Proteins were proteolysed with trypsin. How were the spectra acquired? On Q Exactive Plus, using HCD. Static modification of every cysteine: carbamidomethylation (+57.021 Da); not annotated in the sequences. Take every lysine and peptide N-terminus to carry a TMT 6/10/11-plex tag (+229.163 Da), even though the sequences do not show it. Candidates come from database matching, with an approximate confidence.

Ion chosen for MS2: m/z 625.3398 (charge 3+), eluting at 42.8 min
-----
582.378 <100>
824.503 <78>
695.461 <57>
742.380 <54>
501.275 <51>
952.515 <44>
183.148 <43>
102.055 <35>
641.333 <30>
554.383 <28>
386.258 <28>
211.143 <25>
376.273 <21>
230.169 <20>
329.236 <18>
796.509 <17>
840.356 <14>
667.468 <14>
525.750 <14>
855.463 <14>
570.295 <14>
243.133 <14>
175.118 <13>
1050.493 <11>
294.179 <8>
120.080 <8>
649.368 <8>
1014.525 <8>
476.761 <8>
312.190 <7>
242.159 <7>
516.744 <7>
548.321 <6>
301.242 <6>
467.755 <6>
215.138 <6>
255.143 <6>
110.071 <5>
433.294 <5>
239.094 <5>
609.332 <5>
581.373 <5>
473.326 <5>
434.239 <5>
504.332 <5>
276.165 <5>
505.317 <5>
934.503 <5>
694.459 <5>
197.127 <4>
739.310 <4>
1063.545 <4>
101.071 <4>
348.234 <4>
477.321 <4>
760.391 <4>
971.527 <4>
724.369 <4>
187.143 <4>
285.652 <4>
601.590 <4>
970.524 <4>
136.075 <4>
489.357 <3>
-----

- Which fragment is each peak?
  101.07 (imm Q), 102.06 (imm E), 175.12 (y1), 183.15 (int. PL-28), 187.14 (int. LT-28), 197.13 (int. PV), 211.14 (int. PL), 215.14 (int. LT), 230.17 (intact tag), 243.13 (int. LE), 276.17 (y2), 285.65 (y5-98(2+)), 294.18 (int. PLT-18), 301.24 (a1), 312.19 (int. PLT), 329.24 (b1), 386.26 (b2), 476.76 (y9-98(2+)), 501.28 (y4), 516.74 (y9-18(2+)), 525.75 (y9(2+)), 554.38 (a4), 570.30 (y5-98), 582.38 (b4), 641.33 (y6-98), 667.47 (a5), 695.46 (b5), 739.31 (y6), 742.38 (y7-98), 796.51 (a6), 824.50 (b6), 840.36 (y7), 855.46 (y8-98), 952.52 (y9-98), 1050.49 (y9)

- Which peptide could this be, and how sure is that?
  VGPVLEPLTAS(ph)PQTR
P(correct): 0.99
Other contenders: nothing close